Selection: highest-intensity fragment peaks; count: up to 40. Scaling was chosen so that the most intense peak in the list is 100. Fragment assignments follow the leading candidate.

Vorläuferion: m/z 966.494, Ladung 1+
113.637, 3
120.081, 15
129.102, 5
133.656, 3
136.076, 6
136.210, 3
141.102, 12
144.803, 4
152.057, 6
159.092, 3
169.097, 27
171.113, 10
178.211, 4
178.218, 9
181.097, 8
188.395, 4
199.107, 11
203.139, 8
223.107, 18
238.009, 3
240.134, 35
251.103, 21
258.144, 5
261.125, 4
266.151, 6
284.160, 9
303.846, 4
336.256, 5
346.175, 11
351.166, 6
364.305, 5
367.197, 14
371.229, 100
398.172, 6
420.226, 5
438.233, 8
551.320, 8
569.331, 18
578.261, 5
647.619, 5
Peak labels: immonium F 120.081, immonium Y 136.076, int PA-CO 141.102, int PA 169.097, int PT-CO 171.113, int PT-H2O 181.097, int PT 199.107, y2 203.139, a2 223.107, int PAA 240.134, b2 251.103, int FPT 346.175, int PTPA 367.197, y4 371.229, b3 398.172, int PTPAA 438.233, y6-H2O 551.320, y6 569.331, b5-H2O 578.261
Hits:
1) SYFPTPAAL | 0.95
Modifications: none | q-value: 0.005 | Observed mass: 965.487 Da | Order not fixed by the main ion series: S1-Y2, P4-T5, P6-A7, A8-L9

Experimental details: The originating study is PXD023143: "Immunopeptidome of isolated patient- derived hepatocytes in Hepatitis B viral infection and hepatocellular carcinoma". The biological material was derived from Homo sapiens. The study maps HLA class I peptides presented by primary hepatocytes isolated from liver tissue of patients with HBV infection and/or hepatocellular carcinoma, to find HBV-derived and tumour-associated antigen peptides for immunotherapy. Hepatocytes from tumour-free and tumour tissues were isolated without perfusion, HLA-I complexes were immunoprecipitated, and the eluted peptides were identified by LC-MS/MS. Experimental condition: extract: HLA-I bound peptides (immunoprecipitation). No protease was used to prepare these peptides. Instrument used: Orbitrap Fusion Lumos. Fragmentation used: HCD.